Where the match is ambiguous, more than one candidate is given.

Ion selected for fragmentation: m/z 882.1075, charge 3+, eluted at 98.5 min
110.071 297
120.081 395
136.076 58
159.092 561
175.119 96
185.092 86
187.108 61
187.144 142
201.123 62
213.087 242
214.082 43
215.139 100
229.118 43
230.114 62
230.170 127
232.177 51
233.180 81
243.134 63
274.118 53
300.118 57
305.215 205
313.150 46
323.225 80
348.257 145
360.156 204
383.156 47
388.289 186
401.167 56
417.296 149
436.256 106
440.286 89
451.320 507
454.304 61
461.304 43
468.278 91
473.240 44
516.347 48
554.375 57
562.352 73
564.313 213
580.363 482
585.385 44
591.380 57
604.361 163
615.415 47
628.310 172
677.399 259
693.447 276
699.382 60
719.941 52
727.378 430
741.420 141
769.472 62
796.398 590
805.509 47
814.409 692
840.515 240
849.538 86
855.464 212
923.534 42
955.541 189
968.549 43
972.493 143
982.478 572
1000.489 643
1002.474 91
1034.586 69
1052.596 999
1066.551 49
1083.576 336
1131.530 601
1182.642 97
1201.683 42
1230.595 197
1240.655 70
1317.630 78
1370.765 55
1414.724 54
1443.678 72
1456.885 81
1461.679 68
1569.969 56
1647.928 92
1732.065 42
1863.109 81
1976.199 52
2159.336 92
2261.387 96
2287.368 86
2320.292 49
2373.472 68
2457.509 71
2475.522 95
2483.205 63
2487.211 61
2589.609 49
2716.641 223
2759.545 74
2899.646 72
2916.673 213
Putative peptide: (+304.21)-YC(+57.02)VSWMVSSGMPDFLEK(+304.21) 0.99
Mods: a TMTpro tag on the N-terminus, carbamidomethylation on C2 and a TMTpro tag on K17
Chemical formula: C107[13C]14H184N22[15N]4O33S3
Calculated monoisotopic mass: 2643.3032 Da
Precursor error: -1.0 ppm
Explained intensity: 62%
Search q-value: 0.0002
Residues whose order the peaks leave open: none
Ion assignments: 120.081 is imm(F) | 136.076 is imm(Y) | 159.092 is imm(W) | 185.092 is int. PD-CO | 187.108 is int. VS | 213.087 is int. PD | 215.139 is int. LE-CO | 243.134 is int. LE | 274.118 is int. SW | 305.215 is intact tag | 360.156 is int. PDF | 440.286 is a1 | 451.320 is y1 | 468.278 is b1 | 473.240 is int. PDFL | 562.352 is y2-H2O | 580.363 is y2 | 628.310 is b2 | 693.447 is y3 | 699.382 is a3 | 727.378 is b3 | 796.398 is b4-H2O | 814.409 is b4 | 840.515 is y4 | 955.541 is y5 | 972.493 is a5 | 982.478 is b5-H2O | 1000.489 is b5 | 1034.586 is y6-H2O | 1052.596 is y6 | 1131.530 is b6 | 1230.595 is b7 | 1240.655 is y8 | 1317.630 is b8 | 1414.724 is y10 | 1443.678 is b10-H2O | 1461.679 is b10

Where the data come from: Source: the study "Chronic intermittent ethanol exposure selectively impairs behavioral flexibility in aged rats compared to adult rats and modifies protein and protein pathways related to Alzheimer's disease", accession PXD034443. Source organism: Rattus norvegicus. Conditions of this sample: material: hippocampus; time: aged (70 weeks old at start); tmt mix: ethanol gavage and water gavage rats; fraction: 12. Digestion protease: trypsin. Data were collected on Q Exactive HF.